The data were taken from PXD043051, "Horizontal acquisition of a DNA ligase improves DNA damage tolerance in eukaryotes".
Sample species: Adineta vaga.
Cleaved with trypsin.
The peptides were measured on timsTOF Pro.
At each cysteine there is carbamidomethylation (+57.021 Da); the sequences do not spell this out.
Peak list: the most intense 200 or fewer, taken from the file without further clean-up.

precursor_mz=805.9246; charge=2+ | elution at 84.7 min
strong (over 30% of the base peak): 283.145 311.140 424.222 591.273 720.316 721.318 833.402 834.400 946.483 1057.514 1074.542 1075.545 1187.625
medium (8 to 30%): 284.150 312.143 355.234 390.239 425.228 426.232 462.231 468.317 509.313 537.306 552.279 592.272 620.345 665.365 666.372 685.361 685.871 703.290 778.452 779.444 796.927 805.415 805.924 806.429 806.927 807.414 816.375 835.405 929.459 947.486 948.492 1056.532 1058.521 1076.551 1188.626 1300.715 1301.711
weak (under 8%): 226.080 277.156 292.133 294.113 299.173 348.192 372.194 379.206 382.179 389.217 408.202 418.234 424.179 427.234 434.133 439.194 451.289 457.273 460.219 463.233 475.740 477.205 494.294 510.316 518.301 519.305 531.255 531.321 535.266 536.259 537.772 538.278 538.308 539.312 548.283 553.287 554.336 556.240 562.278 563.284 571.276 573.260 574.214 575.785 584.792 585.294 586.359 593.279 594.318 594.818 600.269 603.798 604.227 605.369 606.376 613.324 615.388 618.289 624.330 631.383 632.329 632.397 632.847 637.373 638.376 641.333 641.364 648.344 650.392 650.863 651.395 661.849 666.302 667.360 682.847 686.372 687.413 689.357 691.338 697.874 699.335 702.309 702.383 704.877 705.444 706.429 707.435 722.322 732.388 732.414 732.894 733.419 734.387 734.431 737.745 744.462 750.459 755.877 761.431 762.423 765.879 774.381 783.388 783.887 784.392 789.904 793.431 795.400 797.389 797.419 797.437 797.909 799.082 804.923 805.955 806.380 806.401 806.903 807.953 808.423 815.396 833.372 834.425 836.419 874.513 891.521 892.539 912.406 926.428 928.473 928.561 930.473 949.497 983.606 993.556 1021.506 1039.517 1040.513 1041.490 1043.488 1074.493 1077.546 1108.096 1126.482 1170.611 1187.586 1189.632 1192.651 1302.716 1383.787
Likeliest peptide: FYLIQLLEENNSK
Certainty: 99%
Chemical formula: C74H115N17O23
Mass error: -0.3 ppm
Stretches of unproven order: N11-K13
Fragment annotation:
  348.192 y3 +NSK
  462.231 y4 +N
  591.273 y5 +E
  720.316 y6 +E
  833.402 y7 +L
  946.483 y8 +L
  1074.542 y9 +Q
  537.772 y9 2+
  1187.625 y10 +I
  594.318 y10 2+
  1300.715 y11 +L
  650.863 y11 2+
  732.388 y12 2+ +Y
  311.140 b2 +FY
  424.222 b3 +L
  537.306 b4 +I
  665.365 b5 +Q
  778.452 b6 +L
  891.521 b7 +L
  573.260 y5-H2O
  702.309 y6-H2O
  703.290 y6-NH3
  815.396 y7-H2O
  816.375 y7-NH3
  408.202 y7-H2O 2+
  928.473 y8-H2O
  929.459 y8-NH3
  1056.532 y9-H2O
  1057.514 y9-NH3
  1170.611 y10-NH3
  648.344 b5-NH3
  761.431 b6-NH3
  874.513 b7-NH3
  283.145 a2
  509.313 a4
  637.373 a5
  750.459 a6
  796.927 prec-H2O 2+
  797.419 prec-NH3 2+
  805.924 prec 2+
  277.156 internal YL
  355.234 internal LIQ
  390.239 internal YLI
  468.317 internal LIQL
  518.301 internal YLIQ
  284.150 a2 13C
  312.143 b2 13C
  425.228 b3 13C
  426.232 b3 13C2
  427.234 b3 13C3
  463.233 y4 13C
  510.316 a4 13C
  519.305 internal YLIQ 13C
  538.278 y9 2+ 13C
  538.308 b4 13C
  539.312 b4 13C2
  592.272 y5 13C
  593.279 y5 13C2
  638.376 a5 13C
  721.318 y6 13C
  722.322 y6 13C2
  732.894 y12 2+ 13C
  834.400 y7 13C
  835.405 y7 13C2
  947.486 y8 13C
  948.492 y8 13C2
  949.497 y8 13C3
  1058.521 y9-NH3 13C
  1075.545 y9 13C
  1076.551 y9 13C2
  1077.546 y9 13C3
  1188.626 y10 13C
  1189.632 y10 13C2
  1301.711 y11 13C
  1302.716 y11 13C2